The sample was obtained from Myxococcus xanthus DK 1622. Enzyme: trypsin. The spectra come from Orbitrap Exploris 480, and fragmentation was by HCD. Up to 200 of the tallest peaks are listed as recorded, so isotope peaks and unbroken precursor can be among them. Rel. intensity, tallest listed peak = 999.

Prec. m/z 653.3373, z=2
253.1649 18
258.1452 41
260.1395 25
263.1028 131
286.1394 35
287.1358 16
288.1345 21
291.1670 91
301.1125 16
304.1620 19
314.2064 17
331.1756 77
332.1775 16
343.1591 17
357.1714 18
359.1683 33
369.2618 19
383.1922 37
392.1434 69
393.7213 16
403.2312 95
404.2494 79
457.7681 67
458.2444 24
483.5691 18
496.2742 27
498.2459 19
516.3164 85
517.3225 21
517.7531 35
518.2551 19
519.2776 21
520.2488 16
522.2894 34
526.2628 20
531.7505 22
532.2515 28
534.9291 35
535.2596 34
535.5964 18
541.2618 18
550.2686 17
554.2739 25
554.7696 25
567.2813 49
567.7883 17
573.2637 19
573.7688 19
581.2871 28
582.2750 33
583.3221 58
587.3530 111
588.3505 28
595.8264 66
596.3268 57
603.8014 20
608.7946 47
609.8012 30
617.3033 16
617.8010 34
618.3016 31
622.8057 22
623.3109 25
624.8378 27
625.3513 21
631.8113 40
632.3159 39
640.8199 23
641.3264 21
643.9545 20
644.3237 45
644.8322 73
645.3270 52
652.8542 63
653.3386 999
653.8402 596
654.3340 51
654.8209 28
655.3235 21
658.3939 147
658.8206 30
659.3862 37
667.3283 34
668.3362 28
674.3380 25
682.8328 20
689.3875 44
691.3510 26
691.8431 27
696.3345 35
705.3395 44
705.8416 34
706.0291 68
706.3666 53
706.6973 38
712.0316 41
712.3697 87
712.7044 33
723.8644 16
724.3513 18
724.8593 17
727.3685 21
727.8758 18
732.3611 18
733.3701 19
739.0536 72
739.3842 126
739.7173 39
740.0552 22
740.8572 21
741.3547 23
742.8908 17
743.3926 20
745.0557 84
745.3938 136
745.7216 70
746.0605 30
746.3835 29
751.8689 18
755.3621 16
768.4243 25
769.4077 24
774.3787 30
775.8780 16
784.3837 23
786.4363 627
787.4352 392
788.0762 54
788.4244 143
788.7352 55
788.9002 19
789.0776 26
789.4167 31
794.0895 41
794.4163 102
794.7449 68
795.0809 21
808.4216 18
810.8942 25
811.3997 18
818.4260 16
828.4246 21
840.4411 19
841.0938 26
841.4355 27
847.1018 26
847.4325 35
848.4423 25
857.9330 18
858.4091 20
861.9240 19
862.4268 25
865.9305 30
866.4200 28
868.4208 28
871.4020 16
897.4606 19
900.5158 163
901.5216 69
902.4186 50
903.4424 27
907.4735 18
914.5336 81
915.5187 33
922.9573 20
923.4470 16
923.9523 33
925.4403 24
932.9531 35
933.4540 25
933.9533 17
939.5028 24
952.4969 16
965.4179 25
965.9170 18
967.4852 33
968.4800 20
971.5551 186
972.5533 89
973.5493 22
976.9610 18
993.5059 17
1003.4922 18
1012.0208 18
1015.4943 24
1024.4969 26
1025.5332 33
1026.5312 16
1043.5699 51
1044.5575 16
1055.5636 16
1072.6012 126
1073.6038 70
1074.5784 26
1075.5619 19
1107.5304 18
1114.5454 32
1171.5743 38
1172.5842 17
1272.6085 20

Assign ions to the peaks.
291.1670: y3
404.2494: y4
519.2776: y5
689.3875: y7
786.4363: y8
393.7213: y8 2+
914.5336: y9
457.7681: y9 2+
1043.5699: y10
522.2894: y10 2+
595.8264: y11 2+
263.1028: b2
392.1434: b3
520.2488: b4
617.3033: b5
902.4186: b8
1015.4943: b9
768.4243: y8-H2O
769.4077: y8-NH3
644.3237: precursor-H2O 2+
644.8322: precursor-NH3 2+
653.3386: precursor 2+
258.1452: internal-ISG
286.1394: internal-GLD
383.1922: internal-PGLD
496.2742: internal-PGLDI
596.3268: y11 2+ 13C
653.8402: precursor 2+ 13C
787.4352: y8 13C

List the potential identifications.
DFEKPGLDISGK 0.99

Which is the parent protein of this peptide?
Rhs element Vgr family protein (MXAN_5573, Q1D0W1), residues 235 to 246.

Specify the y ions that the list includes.
y3, y4, y5, y7, y8, y9, y10 and y11.

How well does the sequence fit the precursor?
The error is -0.9 ppm, given a calculated m/z of 653.3379.

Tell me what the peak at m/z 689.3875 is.
m/z 689.3875 is identified as y7, representing the last 7 residues (GLDISGK), charge 1+.